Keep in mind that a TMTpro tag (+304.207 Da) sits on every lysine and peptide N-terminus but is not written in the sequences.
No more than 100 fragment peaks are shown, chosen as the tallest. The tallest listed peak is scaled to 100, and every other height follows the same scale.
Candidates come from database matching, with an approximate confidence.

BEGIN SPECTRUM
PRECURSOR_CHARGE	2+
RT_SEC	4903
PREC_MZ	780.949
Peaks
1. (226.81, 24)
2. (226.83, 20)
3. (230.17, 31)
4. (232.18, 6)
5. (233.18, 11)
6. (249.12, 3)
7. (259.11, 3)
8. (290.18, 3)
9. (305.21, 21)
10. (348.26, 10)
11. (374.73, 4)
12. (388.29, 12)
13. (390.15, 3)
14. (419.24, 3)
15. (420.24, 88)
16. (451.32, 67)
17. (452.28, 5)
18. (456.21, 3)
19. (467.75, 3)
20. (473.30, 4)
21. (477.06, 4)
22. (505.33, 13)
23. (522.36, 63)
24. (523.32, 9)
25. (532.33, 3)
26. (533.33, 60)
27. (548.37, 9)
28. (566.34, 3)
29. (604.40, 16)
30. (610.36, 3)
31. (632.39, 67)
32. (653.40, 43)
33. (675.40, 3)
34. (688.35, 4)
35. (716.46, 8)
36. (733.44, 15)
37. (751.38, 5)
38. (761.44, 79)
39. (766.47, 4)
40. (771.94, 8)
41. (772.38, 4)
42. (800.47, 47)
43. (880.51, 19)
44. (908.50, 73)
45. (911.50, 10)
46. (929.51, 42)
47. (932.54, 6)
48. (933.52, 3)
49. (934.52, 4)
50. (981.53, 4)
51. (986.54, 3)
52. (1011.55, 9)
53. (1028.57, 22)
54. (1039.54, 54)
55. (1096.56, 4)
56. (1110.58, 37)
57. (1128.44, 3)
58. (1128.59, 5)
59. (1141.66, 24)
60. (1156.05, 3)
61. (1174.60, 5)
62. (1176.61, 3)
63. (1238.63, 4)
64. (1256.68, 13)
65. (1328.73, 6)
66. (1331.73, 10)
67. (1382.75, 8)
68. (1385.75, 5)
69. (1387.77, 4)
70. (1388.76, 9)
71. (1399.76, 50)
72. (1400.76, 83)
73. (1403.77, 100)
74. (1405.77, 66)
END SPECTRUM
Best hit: DLVEFMAK
How sure: 0.99
Formula: C59[13C]14H119N11[15N]4O19S
Calculated monoisotopic mass: 1559.8878 Da
Share of listed intensity explained: 59%
Backbone bonds with an ion: 7 of 7
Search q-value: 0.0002
Protein match: RNA-binding protein KhpA (khpA, Q6ML95)
Order not fixed by the main ion series: none
Assignments:
305.21,tag ion
420.24,b1
451.32,y1
505.33,a2
522.36,y2
533.33,b2
604.40,a3
632.39,b3
653.40,y3
733.44,a4
761.44,b4
771.94,parent-H2O++
800.47,y4
880.51,a5
908.50,b5
911.50,y5-H2O
929.51,y5
1011.55,y6-NH3
1028.57,y6
1039.54,b6
1110.58,b7
1141.66,y7

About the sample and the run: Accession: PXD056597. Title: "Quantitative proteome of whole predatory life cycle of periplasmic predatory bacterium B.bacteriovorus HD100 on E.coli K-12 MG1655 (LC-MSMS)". Derived from Bdellovibrio bacteriovorus HD100. Peptides were generated by digestion with trypsin. Recorded on Orbitrap Fusion Lumos.